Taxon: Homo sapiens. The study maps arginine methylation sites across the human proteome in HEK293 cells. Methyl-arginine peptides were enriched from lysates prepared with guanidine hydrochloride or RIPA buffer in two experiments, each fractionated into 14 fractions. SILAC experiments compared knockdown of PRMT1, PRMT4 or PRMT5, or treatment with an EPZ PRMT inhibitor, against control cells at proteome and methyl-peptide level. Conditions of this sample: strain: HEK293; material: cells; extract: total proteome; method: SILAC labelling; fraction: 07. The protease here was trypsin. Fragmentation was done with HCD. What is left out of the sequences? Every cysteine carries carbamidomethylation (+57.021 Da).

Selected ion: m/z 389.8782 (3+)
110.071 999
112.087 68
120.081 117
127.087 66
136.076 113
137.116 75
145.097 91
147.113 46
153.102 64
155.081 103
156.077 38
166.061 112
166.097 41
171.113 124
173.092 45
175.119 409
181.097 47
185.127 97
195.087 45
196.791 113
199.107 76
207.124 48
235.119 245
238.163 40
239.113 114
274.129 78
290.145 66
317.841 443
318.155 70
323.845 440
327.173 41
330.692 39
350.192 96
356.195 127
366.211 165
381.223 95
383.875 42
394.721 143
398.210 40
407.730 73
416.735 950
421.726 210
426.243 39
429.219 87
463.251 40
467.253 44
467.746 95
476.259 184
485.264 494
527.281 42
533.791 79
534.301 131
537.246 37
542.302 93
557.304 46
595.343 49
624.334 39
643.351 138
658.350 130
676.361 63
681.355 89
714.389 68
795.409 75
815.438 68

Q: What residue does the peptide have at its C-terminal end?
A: Arginine, i.e. R.

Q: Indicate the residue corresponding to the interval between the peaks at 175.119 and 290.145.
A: Delta = 115.026; match: aspartate (D) (residue mass 115.027).

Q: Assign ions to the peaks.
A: 175.12 [y1 +R] | 290.15 [y2 +D] | 330.69 [y5++ +TLR] | 366.21 [y6++ +A] | 416.74 [y7++ +T] | 485.26 [y8++ +H] | 323.85 [y8+++] | 533.79 [y9++ +P] | 356.20 [y9+++] | 199.11 [b2 +TP] | 429.22 [y3-NH3] | 542.30 [y4-NH3] | 643.35 [y5-NH3] | 714.39 [y6-NH3] | 815.44 [y7-NH3] | 407.73 [y7-H2O++] | 476.26 [y8-H2O++] | 181.10 [b2-H2O] | 318.16 [b3-H2O] | 171.11 [a2] | 383.88 [precursor-H2O+++] | 145.10 [int TA-CO] | 155.08 [int TA-H2O] | 173.09 [int TA] | 207.12 [int PH-CO] | 235.12 [int PH] | 239.11 [int HT] | 110.07 [imm(H)] | 112.09 [imm(R-NH3)]

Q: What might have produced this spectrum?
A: TPHTATLRDR [high, 99%]